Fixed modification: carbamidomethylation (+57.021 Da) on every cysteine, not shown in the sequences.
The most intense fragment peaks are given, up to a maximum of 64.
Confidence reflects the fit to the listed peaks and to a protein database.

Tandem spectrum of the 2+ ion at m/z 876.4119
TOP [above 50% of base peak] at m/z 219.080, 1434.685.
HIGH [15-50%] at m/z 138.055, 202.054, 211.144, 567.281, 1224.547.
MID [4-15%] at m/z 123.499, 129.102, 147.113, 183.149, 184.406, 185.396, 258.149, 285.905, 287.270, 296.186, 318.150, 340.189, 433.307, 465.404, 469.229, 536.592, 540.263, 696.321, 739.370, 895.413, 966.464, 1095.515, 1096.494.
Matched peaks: 147.113 (y1), 567.281 (y4), 696.321 (y5), 895.413 (y7), 966.464 (y8), 1095.515 (y9), 1224.547 (y10), 1434.685 (y12), 219.080 (b2), 318.150 (b3), 129.102 (y1-H2O), 258.149 (y2-H2O), 183.149 (int. PL-CO), 211.144 (int. PL), 340.189 (int. PLE), 469.229 (int. PLEE)
Plausible peptides:
1) AM[Oxidation]VPLEEAAQEYQEK [99%]
Mods: oxidation on M2
Elemental formula: C75H118N18O28S
Theoretical neutral mass: 1750.8084 Da
Mass error: +0.5 ppm
Protein: E3 ubiquitin-protein ligase TRIM21 (TRIM21, P19474)
Species: Homo sapiens
Neutral mass: 1750.809 Da
Cleavage: one end was not made by the enzyme
Order taken from the database: A1-M2, P4-L5, A9-Q10, Y12-E14

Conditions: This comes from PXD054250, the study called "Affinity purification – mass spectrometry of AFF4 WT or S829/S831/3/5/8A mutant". The sample material stems from Homo sapiens. Conditions of this sample: strain: HEK293T; material: cells; treatment: insulin; dose: 100 nM; time: 30 min; extract: anti-FLAG immunoprecipitation. Protease for the digest: trypsin. Recorded on Orbitrap Fusion Lumos. Processing: isotope clusters collapsed and converted to charge 1; other peaks left as measured.